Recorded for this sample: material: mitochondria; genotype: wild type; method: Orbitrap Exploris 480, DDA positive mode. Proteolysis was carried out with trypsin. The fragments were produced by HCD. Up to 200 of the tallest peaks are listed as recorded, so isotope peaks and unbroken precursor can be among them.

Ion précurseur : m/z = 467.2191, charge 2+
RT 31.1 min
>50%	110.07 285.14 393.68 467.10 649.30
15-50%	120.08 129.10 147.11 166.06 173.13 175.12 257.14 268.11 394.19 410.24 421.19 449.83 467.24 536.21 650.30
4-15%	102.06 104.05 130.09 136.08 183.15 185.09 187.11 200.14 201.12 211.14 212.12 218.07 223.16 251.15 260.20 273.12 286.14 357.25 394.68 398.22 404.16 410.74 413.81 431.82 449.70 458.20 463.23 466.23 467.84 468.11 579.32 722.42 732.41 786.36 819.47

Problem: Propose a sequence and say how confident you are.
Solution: FHLDMDR
Estimated probability: 99%

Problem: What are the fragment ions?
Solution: {"649.30": "y5", "110.07": "Imm-H", "285.14": "b2", "393.68": "y6++", "421.19": "y3", "175.12": "y1", "536.21": "y4", "120.08": "Imm-F", "257.14": "a2", "650.30": "y5 iso1", "394.19": "y6++ iso1", "251.15": "internal HL", "286.14": "b2 iso1", "223.16": "internal HL-CO", "786.36": "y6", "398.22": "b3", "273.12": "y2-NH3", "404.16": "y3-NH3", "104.05": "Imm-M"}

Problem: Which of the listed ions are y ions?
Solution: y1, y3, y4, y5 and y6.

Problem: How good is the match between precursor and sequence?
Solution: theoretical_mz=467.2160; error=+6.6 ppm.

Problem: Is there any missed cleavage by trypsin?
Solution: None.

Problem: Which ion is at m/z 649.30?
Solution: Ion y5 is the peak at m/z 649.30: the last 5 residues (LDMDR), charge 1+.